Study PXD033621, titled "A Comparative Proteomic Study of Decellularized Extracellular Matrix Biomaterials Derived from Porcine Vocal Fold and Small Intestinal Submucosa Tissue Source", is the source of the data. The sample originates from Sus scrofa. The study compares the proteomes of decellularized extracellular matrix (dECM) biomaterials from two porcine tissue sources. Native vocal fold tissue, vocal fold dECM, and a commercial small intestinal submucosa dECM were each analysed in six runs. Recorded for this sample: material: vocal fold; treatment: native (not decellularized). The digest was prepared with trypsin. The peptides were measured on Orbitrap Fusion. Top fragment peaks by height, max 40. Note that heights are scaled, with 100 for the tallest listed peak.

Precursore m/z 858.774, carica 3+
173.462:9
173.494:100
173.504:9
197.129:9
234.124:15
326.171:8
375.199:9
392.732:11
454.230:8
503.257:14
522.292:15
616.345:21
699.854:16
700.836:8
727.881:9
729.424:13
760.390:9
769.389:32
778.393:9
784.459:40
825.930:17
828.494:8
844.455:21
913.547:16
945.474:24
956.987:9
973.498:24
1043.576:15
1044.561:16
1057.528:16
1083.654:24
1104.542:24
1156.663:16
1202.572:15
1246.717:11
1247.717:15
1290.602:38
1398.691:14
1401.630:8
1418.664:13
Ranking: {"KKLETDISQIQGEMEDIIQEAR": 0.99}
Modifications: none; Explained intensity: 35%; Cleavages seen: 11 of 21; Observed mass: 2573.300 Da; Residues the ladder does not order: K1-I7, S8-Q9, G12-E13, E20-R22
Identified fragments:
m/z 1290.602: y11
m/z 973.498: y8
m/z 1104.542: y9
m/z 844.455: y7
m/z 616.345: y5
m/z 1156.663: b10
m/z 1043.576: b9
m/z 522.292: b9²⁺
m/z 503.257: y4
m/z 1418.664: y12
m/z 729.424: y6
m/z 375.199: y3
m/z 700.836: y12-H2O²⁺
m/z 828.494: b7
m/z 1401.630: y12-NH3